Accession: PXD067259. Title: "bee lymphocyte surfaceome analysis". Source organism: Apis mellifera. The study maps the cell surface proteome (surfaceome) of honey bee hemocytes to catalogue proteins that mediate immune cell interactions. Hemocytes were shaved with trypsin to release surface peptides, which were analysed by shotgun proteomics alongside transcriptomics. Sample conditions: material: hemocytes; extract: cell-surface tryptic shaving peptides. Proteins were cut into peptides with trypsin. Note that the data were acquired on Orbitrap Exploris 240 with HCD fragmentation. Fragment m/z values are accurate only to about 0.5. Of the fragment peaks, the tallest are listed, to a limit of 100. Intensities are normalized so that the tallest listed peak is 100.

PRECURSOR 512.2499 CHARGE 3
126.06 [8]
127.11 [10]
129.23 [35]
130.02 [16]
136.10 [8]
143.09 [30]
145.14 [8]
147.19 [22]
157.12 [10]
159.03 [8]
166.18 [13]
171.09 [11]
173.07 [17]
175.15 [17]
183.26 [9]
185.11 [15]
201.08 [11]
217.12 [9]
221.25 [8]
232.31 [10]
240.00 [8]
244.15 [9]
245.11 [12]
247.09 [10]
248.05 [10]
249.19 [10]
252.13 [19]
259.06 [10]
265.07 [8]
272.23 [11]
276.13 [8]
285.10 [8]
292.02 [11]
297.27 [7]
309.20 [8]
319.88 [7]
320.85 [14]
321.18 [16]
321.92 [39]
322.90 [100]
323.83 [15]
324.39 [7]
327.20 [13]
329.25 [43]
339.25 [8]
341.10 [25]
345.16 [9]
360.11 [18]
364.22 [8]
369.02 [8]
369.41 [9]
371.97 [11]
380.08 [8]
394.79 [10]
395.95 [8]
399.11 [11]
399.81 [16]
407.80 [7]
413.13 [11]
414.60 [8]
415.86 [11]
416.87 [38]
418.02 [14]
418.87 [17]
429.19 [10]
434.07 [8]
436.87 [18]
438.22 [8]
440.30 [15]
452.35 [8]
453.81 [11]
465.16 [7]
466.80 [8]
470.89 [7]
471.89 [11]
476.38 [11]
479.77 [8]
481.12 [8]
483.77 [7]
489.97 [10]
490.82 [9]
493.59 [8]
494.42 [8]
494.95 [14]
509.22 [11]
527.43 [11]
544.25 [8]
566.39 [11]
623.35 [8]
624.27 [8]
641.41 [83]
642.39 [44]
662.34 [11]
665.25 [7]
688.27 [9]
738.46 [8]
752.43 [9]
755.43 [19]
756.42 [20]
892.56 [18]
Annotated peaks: 143.09 is b2, 157.12 is y1-18, 175.15 is y1, 232.31 is y2, 244.15 is a3, 272.23 is b3, 329.25 is y3, 440.30 is y4-17, 544.25 is y5, 623.35 is y6-18 or y12-18^2, 641.41 is y6, 642.39 is y6 isotope, 738.46 is y7-17, 755.43 is y7, 892.56 is y8
Putative IDs: {"AAESGVQHNPSQPGR": "near certain, 99%"}
Modifications: none
Elemental formula: C62H99N23O23
Calculated monoisotopic mass: 1533.7284 Da
Intensity explained: 24%
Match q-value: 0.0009
From protein: Ras-related protein Rab-14 (LOC413614, A0A7M7R8L8)
Residues: 185-199
Neutral mass: 1533.728 Da
Order not shown by the fragments: S4-Q7, S11-Q12